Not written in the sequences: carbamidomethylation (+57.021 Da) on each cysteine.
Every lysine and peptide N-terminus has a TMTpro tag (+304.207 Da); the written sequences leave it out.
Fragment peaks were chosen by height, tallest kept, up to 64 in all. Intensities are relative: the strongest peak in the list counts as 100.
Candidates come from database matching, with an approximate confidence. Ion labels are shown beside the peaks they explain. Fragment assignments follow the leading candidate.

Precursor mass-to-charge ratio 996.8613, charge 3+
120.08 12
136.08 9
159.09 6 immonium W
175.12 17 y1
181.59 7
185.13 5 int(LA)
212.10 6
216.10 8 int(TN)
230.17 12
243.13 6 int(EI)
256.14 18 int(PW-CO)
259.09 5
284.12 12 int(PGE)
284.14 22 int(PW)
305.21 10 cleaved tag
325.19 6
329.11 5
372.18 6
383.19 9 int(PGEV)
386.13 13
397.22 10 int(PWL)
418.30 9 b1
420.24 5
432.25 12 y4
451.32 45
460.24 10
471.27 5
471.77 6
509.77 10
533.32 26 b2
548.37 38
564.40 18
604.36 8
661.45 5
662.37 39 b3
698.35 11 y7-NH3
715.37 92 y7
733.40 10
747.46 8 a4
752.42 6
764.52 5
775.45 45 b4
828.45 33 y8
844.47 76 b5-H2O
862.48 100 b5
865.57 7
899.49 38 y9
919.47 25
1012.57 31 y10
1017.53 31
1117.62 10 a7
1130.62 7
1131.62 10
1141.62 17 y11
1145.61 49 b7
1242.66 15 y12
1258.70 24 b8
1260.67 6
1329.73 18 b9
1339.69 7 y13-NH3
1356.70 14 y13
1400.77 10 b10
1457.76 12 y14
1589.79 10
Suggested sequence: LDEISPWLAAMTNTEIALPGEVSAR
Estimated confidence: almost certain, 99%
Elemental formula: C126[13C]7H215N31[15N]2O42S | Precursor error: +0.7 ppm | Backbone bonds with an ion: 19 of 24 | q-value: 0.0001 | From protein: Serine/threonine-protein kinase SMG1 (Smg1, Q8BKX6) | Location: 2090-2114

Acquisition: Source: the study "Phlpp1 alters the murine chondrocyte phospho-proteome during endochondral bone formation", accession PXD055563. The sample was sourced from Mus musculus. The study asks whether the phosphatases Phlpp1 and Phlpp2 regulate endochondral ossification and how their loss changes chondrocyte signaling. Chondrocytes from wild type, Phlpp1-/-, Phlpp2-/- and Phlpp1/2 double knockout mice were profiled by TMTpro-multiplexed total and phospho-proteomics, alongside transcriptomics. The sample: material: chondrocytes; extract: total protein (unenriched); fraction: 11. The protein sample was treated with trypsin for digestion. Spectra were acquired on Orbitrap Fusion Lumos.